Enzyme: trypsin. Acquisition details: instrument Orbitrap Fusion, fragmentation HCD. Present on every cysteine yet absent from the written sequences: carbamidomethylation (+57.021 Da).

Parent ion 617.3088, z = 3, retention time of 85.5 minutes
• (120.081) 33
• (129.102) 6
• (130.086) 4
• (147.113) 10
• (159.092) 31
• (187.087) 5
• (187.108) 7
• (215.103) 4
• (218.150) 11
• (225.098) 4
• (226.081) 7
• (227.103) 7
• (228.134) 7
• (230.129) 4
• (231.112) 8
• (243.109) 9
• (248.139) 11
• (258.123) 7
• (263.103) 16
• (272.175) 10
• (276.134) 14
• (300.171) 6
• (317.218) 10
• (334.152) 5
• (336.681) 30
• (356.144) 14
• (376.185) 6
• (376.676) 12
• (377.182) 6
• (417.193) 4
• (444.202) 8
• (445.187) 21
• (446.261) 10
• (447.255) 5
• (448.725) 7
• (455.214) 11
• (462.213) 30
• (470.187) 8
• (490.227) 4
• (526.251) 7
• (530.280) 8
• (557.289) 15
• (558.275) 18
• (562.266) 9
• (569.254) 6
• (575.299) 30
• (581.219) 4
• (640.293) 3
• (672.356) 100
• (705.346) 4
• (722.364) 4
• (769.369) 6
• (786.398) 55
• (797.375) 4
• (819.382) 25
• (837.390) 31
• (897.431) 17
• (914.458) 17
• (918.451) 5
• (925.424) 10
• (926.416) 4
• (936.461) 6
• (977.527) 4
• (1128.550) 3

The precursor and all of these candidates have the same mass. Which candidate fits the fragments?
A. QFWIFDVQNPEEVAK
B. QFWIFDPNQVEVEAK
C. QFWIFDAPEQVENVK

A, sequence QFWIFDVQNPEEVAK.

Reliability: 0.99
Labelled peaks: 147.113 y1, 218.150 y2, 317.218 y3, 446.261 y4, 672.356 y6, 336.681 y6^2+, 786.398 y7, 914.458 y8, 1128.550 y10, 276.134 b2, 462.213 b3, 575.299 b4, 722.364 b5, 837.390 b6, 936.461 b7, 129.102 y1-H2O, 130.086 y1-NH3, 769.369 y7-NH3, 897.431 y8-NH3, 448.725 y8-H2O^2+, 258.123 b2-H2O, 444.202 b3-H2O, 445.187 b3-NH3, 557.289 b4-H2O, 558.275 b4-NH3, 705.346 b5-NH3, 819.382 b6-H2O, 918.451 b7-H2O, 248.139 a2, 187.108 int DV-CO, 215.103 int DV, 227.103 int PE, 228.134 int VQ, 243.109 int QN, 263.103 int FD, 272.175 int WI-CO, 300.171 int WI, 334.152 int FW, 356.144 int PEE, 376.185 int IFD, 455.214 int PEEV, 470.187 int NPEE, 490.227 int FDVQ, 526.251 int PEEVA, 562.266 int WIFD, 120.081 F immonium, 159.092 W immonium